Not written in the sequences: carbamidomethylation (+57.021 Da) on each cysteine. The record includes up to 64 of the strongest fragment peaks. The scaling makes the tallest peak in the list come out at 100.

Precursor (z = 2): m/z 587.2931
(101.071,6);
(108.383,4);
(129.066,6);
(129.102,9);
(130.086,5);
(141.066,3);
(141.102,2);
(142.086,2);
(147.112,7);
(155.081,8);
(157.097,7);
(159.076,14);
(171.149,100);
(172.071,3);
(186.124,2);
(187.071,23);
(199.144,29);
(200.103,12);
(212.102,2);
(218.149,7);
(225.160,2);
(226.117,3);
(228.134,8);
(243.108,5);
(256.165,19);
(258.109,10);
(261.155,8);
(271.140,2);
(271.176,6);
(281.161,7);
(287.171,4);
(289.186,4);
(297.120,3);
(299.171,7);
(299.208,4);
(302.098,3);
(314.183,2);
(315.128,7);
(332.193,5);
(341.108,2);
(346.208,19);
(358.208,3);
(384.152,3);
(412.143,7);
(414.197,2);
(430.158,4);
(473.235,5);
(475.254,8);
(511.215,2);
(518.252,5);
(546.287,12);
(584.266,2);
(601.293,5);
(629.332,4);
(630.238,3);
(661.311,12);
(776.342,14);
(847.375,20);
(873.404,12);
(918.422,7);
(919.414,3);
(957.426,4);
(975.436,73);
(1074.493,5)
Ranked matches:
1. VVGAADDAEGAAK (99%)
Molecular formula: C48H80N14O20 | Precursor error: +3.7 ppm | Intensity explained: 77% | Precursor neutral mass: 1172.572 Da | Residues the ladder does not order: none
Peak labels:
(101.071,6) <int(GA-CO)>;
(108.383,4) <?>;
(129.066,6) <int(GA)>;
(129.102,9) <y1-H2O>;
(130.086,5) <y1-NH3>;
(141.066,3) <?>;
(141.102,2) <?>;
(142.086,2) <?>;
(147.112,7) <y1>;
(155.081,8) <?>;
(157.097,7) <int(VG)>;
(159.076,14) <int(AD-CO)>;
(171.149,100) <a2>;
(172.071,3) <?>;
(186.124,2) <?>;
(187.071,23) <int(AD)>;
(199.144,29) <b2>;
(200.103,12) <int(GAA)>;
(212.102,2) <?>;
(218.149,7) <y2>;
(225.160,2) <?>;
(226.117,3) <?>;
(228.134,8) <int(VGA)>;
(243.108,5) <?>;
(256.165,19) <b3>;
(258.109,10) <int(AAD)>;
(261.155,8) <?>;
(271.140,2) <?>;
(271.176,6) <y3-H2O>;
(281.161,7) <?>;
(287.171,4) <?>;
(289.186,4) <y3>;
(297.120,3) <?>;
(299.171,7) <int(VGAA)>;
(299.208,4) <?>;
(302.098,3) <int(ADD)>;
(314.183,2) <?>;
(315.128,7) <int(GAAD)>;
(332.193,5) <?>;
(341.108,2) <?>;
(346.208,19) <y4>;
(358.208,3) <?>;
(384.152,3) <?>;
(412.143,7) <?>;
(414.197,2) <?>;
(430.158,4) <?>;
(473.235,5) <?>;
(475.254,8) <y5>;
(511.215,2) <?>;
(518.252,5) <?>;
(546.287,12) <y6>;
(584.266,2) <?>;
(601.293,5) <?>;
(629.332,4) <?>;
(630.238,3) <?>;
(661.311,12) <y7>;
(776.342,14) <y8>;
(847.375,20) <y9>;
(873.404,12) <?>;
(918.422,7) <y10>;
(919.414,3) <?>;
(957.426,4) <y11-H2O>;
(975.436,73) <y11>;
(1074.493,5) <?>

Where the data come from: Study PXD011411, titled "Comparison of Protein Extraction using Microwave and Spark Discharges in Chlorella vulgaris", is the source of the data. The origin of the sample is Chlorella vulgaris. Conditions of this sample: material: whole cells; treatment: spark discharge; extract: pellet; time: directly processed. Proteolysis was carried out with trypsin. Data were collected with HCD fragmentation on Q Exactive.